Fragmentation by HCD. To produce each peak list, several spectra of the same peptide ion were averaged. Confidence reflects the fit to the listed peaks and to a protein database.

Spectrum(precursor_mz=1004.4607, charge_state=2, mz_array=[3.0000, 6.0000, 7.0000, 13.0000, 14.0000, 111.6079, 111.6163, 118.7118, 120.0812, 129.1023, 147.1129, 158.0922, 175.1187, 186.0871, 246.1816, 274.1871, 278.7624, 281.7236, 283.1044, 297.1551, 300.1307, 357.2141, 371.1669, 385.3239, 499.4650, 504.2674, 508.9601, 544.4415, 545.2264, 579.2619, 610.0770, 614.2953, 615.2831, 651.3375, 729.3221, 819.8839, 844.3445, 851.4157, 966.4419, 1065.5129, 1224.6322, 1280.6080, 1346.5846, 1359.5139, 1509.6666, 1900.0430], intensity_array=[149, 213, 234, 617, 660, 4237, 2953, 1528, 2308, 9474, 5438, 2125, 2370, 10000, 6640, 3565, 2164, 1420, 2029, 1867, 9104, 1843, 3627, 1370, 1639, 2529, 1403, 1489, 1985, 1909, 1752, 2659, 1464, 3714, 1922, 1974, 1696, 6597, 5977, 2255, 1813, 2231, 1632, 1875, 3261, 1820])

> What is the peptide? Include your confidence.
ANNAKDDDVVDAEFEEVK (0.99)

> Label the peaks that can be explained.
Imm-F 120.08, y_1-H2O 129.10, y_1 147.11, a_2 158.09, b_2 186.09, y_2 246.18, b_3-NH3 283.10, b_3 300.13, y_3-H2O 357.21, b_4 371.17, y_4 504.27, b_11++ 579.26, b_6 614.30, y_5 651.34, b_7 729.32, b_8 844.34, y_7 851.42, y_8 966.44, y_9 1065.51, y_13 1509.67

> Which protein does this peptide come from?
Chaperone protein DnaK (dnaK, P0A6Y8), residues 618 to 635.

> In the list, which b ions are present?
b2, b3, b4, b6, b7, b8 and b11.

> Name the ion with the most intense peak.
The peak at m/z 186.0871 is b_2: the first 2 residues (AN), charge 1+.

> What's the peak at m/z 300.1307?
The ion at m/z 300.1307 is b_3, corresponding to the first 3 residues (ANN), charge 1+.